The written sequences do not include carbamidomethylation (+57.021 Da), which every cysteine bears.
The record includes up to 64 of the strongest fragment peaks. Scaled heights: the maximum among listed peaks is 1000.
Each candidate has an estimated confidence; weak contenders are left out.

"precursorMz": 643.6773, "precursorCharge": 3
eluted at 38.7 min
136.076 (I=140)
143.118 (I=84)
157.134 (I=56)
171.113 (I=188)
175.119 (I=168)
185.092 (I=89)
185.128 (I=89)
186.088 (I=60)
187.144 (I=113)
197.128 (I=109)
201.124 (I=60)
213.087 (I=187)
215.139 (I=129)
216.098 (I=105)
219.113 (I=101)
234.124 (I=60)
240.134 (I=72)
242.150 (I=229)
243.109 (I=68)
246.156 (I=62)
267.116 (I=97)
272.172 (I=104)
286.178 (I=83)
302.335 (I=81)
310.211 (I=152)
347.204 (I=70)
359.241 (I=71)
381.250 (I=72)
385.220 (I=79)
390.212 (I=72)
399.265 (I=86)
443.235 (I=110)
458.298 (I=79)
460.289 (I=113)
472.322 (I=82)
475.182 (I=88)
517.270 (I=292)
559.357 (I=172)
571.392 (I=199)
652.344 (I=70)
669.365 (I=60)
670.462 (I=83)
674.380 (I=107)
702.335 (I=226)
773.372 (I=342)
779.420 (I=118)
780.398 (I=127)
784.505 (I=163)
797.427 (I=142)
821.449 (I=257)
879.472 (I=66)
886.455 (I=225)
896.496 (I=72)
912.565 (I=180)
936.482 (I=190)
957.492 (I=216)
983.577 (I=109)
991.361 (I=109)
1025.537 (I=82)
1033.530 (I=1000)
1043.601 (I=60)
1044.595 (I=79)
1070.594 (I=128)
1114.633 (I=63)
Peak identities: 175.12 is y1, 186.09 is int AGG, 240.13 is b2-17, 243.11 is int GGQ, 286.18 is int LAT, 347.20 is y3, 385.22 is b3, 390.21 is b8-18(2+), 460.29 is y4, 475.18 is int PDFD, 517.27 is y9(2+), 559.36 is y5, 652.34 is b7-17, 669.37 is b7, 674.38 is y6, 779.42 is b8-18, 780.40 is b8-17, 797.43 is b8, 821.45 is y7, 879.47 is b9-17, 896.50 is b9, 936.48 is y8, 1033.53 is y9
Best candidate: QKQVAGGQVPDFDVLATR [confident]
Calculated monoisotopic mass: 1928.0116 Da
Error: -0.8 ppm
Bonds covered: 11 of 17
Observed mass: 1928.010 Da
Stretches of unproven order: Q1-Q3, V4-G7, A16-T17
Probably mixed in: LTIALACVGNPR/2 at m/z 642.86, with 215.14 is b2, 272.17 is y2, 443.24 is y4, 702.34 is y6, 773.37 is y7, 886.46 is y8, 957.49 is y9

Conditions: The biological source of the sample is Giardia duodenalis assemblage B. Sample conditions: strain: WBC6; material: trophozoites; genotype: wild type (untransfected); medium: modified TYI-S-33. The digestion used trypsin. MS2 spectra: HCD, acquired on Q Exactive HF.